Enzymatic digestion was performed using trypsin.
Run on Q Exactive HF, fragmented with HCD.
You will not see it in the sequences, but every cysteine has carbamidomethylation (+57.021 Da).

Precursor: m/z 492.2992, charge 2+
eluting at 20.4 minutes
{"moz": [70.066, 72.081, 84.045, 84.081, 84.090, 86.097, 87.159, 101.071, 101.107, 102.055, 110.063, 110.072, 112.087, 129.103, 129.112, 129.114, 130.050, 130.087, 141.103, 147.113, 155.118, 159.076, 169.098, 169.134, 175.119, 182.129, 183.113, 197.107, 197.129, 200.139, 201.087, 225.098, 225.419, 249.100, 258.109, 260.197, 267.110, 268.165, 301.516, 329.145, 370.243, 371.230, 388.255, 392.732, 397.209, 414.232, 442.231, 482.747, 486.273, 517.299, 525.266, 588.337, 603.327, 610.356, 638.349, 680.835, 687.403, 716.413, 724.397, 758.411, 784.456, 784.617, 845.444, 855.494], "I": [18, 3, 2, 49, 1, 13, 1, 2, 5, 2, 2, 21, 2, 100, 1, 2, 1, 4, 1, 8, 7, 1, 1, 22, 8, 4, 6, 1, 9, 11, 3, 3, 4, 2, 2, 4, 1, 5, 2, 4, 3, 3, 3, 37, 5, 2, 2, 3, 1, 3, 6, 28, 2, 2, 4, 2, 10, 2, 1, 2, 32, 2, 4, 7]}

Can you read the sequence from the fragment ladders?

Neutral mass 982.584 Da (precursor m/z 492.2992, 2+).

y series | from C-terminus | start H2O + H+ (19.018):
y1 147.113: +128.095 = K
y2 260.197: +113.084 = L/I
y3 388.255: +128.058 = Q
y4 517.299: +129.044 = E
y5 588.337: +71.038 = A
y6 687.403: +99.066 = V
y7 784.456: +97.053 = P
y8 855.494: +71.038 = A
Subtracting the last y ion from MH+: 128.10 = K

b ions, from the N-terminus, starting at a proton (1.007):
b2 200.139: +199.132 = a gap that may be A + K (this step gives no order)
b ion 724.397: +524.258 = a gap, left open
The gap from the last b ion to the whole peptide (MH+, less water) is 241.18, which corresponds to a gap that may be K + L/I (this step gives no order)

Assigned peptide KAPVAEQLK, theoretical mass 982.581 Da. Telling L from I takes more than these masses.

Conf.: very high
Explained peaks:
70.066 → imm. P
72.081 → imm. V
84.045 → imm. E-H2O
84.081 → imm. K-NH3
86.097 → imm. L/I
101.071 → imm. Q
101.107 → a1
102.055 → imm. E
129.103 → y1-H2O
130.087 → y1-NH3
147.113 → y1
182.129 → b2-H2O
183.113 → b2-NH3
200.139 → b2
260.197 → y2
268.165 → APV internal
329.145 → AEQ internal
370.243 → y3-H2O
371.230 → y3-NH3
388.255 → y3
392.732 → y7^2
397.209 → PVAE internal
442.231 → AEQL internal
517.299 → y4
525.266 → PVAEQ internal
588.337 → y5
638.349 → PVAEQL internal
687.403 → y6
724.397 → b7
784.456 → y7
855.494 → y8